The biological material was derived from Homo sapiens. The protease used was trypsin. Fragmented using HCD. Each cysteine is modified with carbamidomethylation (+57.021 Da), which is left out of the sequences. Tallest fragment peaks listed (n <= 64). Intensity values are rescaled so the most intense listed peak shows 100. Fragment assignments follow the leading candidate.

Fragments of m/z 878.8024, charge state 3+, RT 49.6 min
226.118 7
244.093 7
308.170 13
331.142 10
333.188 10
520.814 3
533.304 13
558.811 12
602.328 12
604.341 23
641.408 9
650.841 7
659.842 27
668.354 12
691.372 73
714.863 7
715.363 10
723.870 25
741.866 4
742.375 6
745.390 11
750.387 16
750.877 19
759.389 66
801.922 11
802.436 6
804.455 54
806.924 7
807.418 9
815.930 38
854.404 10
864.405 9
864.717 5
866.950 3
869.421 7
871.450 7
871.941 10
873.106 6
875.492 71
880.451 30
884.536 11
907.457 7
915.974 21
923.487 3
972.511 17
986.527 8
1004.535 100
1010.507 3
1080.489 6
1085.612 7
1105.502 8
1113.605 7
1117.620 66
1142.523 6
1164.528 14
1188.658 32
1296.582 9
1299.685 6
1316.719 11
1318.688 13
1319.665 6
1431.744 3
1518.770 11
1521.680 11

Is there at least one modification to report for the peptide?
No, nothing to report.

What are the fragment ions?
244.093 [internal DQ]; 333.188 [y3]; 533.304 [y5]; 558.811 [b9^2]; 602.328 [b10^2]; 604.341 [y6]; 641.408 [b5]; 650.841 [b11-H2O^2]; 659.842 [b11^2]; 691.372 [y7]; 714.863 [b12-H2O^2]; 715.363 [b12-NH3^2]; 723.870 [b12^2]; 750.387 [b13-H2O^2]; 750.877 [b13-NH3^2]; 759.389 [b13^2]; 804.455 [y8]; 806.924 [b14-H2O^2]; 807.418 [b14-NH3^2]; 815.930 [b14^2]; 871.450 [b15-H2O^2]; 871.941 [b15-NH3^2]; 875.492 [y9]; 880.451 [b15^2]; 884.536 [b7]; 907.457 [b16-NH3^2]; 915.974 [b16^2]; 972.511 [b17^2]; 986.527 [y10-H2O]; 1004.535 [y10]; 1117.620 [y11]; 1188.658 [y12]; 1299.685 [y13-NH3]; 1316.719 [y13]; 1318.688 [b11]; 1431.744 [y14]; 1518.770 [y15]

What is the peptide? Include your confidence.
  KRKVEKDTMSDQALEALSASLGTR (99%)

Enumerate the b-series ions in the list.
b5, b7, b9, b10, b11, b12, b13, b14, b15, b16 and b17.

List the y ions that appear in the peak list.
y3, y5, y6, y7, y8, y9, y10, y11, y12, y13, y14 and y15.